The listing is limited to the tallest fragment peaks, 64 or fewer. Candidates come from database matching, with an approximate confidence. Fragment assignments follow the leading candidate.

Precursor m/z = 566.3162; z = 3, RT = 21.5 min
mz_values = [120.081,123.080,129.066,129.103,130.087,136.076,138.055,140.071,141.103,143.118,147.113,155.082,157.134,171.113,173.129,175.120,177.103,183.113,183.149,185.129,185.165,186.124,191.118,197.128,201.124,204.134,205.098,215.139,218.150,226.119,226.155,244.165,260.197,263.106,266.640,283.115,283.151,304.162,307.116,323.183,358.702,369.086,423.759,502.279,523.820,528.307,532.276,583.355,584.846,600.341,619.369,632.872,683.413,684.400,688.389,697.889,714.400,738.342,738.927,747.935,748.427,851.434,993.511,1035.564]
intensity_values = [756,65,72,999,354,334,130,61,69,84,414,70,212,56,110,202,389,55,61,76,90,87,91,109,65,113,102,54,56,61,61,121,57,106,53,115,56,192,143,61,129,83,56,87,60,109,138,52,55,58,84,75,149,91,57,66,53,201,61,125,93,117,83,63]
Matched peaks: F immonium = 120.081, y1 = 175.120, b4-NH3++ = 266.640, y2 = 304.162, b5-NH3++ = 323.183, b6-NH3++ = 358.702, b7++ = 423.759, b9++ = 523.820, b4-NH3 = 532.276, b11++ = 632.872, b12-H2O++ = 688.389, y6 = 738.342, y7 = 851.434, y9 = 1035.564
Possible identities:
* [Formyl]-RARHIALISFAEER [55%]

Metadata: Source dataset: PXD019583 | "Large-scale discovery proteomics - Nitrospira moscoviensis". The material is from Nitrospira moscoviensis. The sample was digested using trypsin. The instrument used was Q Exactive.